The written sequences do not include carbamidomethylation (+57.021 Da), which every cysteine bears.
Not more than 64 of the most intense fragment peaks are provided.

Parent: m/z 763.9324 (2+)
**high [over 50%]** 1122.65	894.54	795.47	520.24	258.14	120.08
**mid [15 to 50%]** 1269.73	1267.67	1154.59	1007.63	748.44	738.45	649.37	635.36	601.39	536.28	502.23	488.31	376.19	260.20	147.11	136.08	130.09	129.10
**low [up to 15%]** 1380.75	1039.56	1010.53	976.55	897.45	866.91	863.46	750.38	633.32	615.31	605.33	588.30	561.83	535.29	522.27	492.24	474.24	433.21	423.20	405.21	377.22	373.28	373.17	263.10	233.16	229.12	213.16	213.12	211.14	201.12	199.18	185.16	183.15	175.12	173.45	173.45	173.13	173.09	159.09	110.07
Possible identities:
1) SGLFDIVGHLDLIK | 0.99
PTMs: none
Elemental formula: C71H115N17O20
Calculated monoisotopic mass: 1525.8504 Da
Error: -0.1 ppm
Intensity explained: 75%
Cleavages seen: 11 of 13
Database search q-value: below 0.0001
Protein: Histidinol-phosphatase (SMUL_2301, A0AA86AN65)
Protein positions: 143-156
Taxon: Sulfurospirillum multivorans
Order not shown by the fragments: S1-L3
Labelled peaks:
- y1, 147.11
- y2, 260.20
- y3, 373.28
- y4, 488.31
- y5, 601.39
- y6, 738.45
- y7, 795.47
- y8, 894.54
- y9, 1007.63
- y10, 1122.65
- y10++, 561.83
- y11, 1269.73
- b3, 258.14
- b4, 405.21
- b5, 520.24
- b6, 633.32
- b10, 1039.56
- b11, 1154.59
- b12, 1267.67
- b13, 1380.75
- y1-H2O, 129.10
- y1-NH3, 130.09
- b5-H2O, 502.23
- b6-H2O, 615.31
- a4, 377.22
- a5, 492.24
- a6, 605.33
- internal IV-CO, 185.16
- internal DI-CO, 201.12
- internal IV, 213.16
- internal DI, 229.12
- internal FD, 263.10
- internal LFD, 376.19
- internal GHLD, 423.20
- internal GLFD, 433.21
- immonium H, 110.07
- immonium F, 120.08

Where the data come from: The study covers Sulfurospirillum multivorans and Sulfurospirillum cavolei NBRC 109482. Recorded for this sample: material: cells; extract: crude extract, short SDS gel cleanup. For digestion, trypsin was used. Fragmentation: HCD; instrument: Orbitrap Fusion.